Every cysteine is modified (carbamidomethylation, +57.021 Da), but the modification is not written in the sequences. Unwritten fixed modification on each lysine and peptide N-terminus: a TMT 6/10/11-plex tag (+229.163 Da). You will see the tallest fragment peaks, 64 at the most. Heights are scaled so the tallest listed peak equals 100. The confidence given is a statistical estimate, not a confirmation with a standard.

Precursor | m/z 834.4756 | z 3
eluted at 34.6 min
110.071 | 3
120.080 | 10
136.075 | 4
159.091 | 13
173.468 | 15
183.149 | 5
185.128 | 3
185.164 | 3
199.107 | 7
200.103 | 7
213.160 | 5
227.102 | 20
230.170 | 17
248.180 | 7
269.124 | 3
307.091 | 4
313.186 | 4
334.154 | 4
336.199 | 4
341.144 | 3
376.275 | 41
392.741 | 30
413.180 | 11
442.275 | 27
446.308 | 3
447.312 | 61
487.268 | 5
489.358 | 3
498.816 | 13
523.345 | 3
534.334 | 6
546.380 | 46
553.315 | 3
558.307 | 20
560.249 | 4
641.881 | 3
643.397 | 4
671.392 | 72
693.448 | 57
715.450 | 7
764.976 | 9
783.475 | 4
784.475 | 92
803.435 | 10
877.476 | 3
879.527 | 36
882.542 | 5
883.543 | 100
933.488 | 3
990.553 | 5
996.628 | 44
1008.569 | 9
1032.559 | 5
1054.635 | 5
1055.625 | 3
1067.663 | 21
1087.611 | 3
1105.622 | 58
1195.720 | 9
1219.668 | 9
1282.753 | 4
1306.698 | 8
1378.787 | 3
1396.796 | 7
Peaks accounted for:
376.275  y1 +K
447.312  y2 +A
546.380  y3 +V
693.448  y4 +F
879.527  y5 +W
1008.569  y6 +E
1105.622  y7 +P
553.315  y7^2
1219.668  y8 +N
1306.698  y9 +S
487.268  b3 +AGE
558.307  b4 +A
671.392  b5 +I
784.475  b6 +I
883.543  b7 +V
996.628  b8 +I
1067.663  b9 +A
1195.720  b10 +Q
1282.753  b11 +S
1396.796  b12 +N
990.553  y6-H2O
1087.611  y7-H2O
1378.787  b12-H2O
643.397  a5
185.128  int. AI
185.164  int. IV-CO
199.107  int. PE-CO
200.103  int. AQ
213.160  int. IV
227.102  int. PE
313.186  int. IAQ
334.154  int. WF
341.144  int. NPE
413.180  int. PEW
560.249  int. PEWF
120.080  immonium F
159.091  immonium W
230.170  cleaved tag
Peptide call: AGEAIIVIAQSNPEWFVAK (99%)
Formula: C111[13C]8H187N25[15N]2O31
Precursor error: -1.8 ppm
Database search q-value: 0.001
Organism: Chaetomium thermophilum
Observed mass: 2500.405 Da
Residues the ladder does not order: A1-E3

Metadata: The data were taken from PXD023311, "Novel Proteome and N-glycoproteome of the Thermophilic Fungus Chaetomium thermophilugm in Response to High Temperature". The sample material stems from Thermochaetoides thermophila. Conditions of this sample: strain: CGMCC 3.17990; material: mycelium; medium: CCM medium; time: 3 days growth; temperature: 30, 50 and 55 °C mixed in one TMT set; fraction: 15. enzyme=trypsin. Instrument and fragmentation method: Q Exactive Plus, HCD.